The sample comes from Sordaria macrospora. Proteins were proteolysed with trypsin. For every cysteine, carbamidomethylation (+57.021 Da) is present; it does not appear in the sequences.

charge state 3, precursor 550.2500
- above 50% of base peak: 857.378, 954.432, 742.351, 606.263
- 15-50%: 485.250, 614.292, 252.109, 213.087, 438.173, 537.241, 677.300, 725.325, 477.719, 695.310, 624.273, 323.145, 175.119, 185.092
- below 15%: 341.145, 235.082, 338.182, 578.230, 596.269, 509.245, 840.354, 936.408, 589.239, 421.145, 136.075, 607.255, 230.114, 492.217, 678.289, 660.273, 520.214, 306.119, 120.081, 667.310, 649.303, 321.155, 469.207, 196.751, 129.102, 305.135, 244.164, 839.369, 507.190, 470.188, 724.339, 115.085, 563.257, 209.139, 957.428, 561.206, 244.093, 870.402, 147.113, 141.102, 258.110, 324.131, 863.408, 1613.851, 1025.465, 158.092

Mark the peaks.
175.119	y1
338.182	y2
485.250	y3
614.292	y4
742.351	y5
857.378	y6
954.432	y7
477.719	y7^2
1025.465	y8
252.109	b2
323.145	b3
438.173	b4
537.241	b5
624.273	b6
695.310	b7
158.092	y1-NH3
321.155	y2-NH3
724.339	y5-H2O
725.325	y5-NH3
839.369	y6-H2O
840.354	y6-NH3
469.207	y7-NH3^2
235.082	b2-NH3
305.135	b3-H2O
306.119	b3-NH3
421.145	b4-NH3
520.214	b5-NH3
606.263	b6-H2O
677.300	b7-H2O
678.289	b7-NH3
509.245	a5
185.092	internal-PD-CO
213.087	internal-PD
230.114	internal-QE-CO
244.093	internal-DQ
258.110	internal-QE
324.131	internal-HAD
341.145	internal-PDQ
470.188	internal-PDQE
120.081	imm(F)
136.075	imm(Y)

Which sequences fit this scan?
NHADVSAPDQEFYR
P(correct): 0.99
Could also be: nothing close

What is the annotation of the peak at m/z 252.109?
m/z 252.109 is assigned as b2, that is, the first 2 residues (NH), charge 1+.

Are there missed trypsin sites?
There are none.